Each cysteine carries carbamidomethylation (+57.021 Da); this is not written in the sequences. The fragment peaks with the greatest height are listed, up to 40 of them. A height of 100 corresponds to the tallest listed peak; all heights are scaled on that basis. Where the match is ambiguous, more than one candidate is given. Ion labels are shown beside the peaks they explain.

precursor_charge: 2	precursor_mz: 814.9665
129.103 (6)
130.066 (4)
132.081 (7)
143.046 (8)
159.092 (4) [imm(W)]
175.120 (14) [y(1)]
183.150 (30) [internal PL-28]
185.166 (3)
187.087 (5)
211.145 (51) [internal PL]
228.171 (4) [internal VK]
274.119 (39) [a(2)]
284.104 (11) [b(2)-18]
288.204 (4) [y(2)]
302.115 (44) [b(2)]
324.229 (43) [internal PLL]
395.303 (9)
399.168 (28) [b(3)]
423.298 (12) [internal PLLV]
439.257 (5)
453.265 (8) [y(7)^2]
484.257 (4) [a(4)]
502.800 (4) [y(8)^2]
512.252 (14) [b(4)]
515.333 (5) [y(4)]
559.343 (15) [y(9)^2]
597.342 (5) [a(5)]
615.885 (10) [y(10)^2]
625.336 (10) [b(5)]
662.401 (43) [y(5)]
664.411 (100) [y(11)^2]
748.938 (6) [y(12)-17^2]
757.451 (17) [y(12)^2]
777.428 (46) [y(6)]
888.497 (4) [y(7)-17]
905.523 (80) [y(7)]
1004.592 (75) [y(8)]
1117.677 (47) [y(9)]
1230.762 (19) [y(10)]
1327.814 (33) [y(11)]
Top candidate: DWPLLVKDFNLLR 99%
Modified residues: none; Chemical formula: C78H121N19O19; Calculated monoisotopic mass: 1627.9086 Da; Precursor error: +6.0 ppm; Bonds covered: 11 of 12; From protein: Beta-glucuronidase (GUSB, P08236); Species: Homo sapiens; Precursor neutral mass: 1627.918 Da; Residues whose order the peaks leave open: N10-L11

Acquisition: Sample source (organism): Homo sapiens. Spectra were acquired by HCD fragmentation.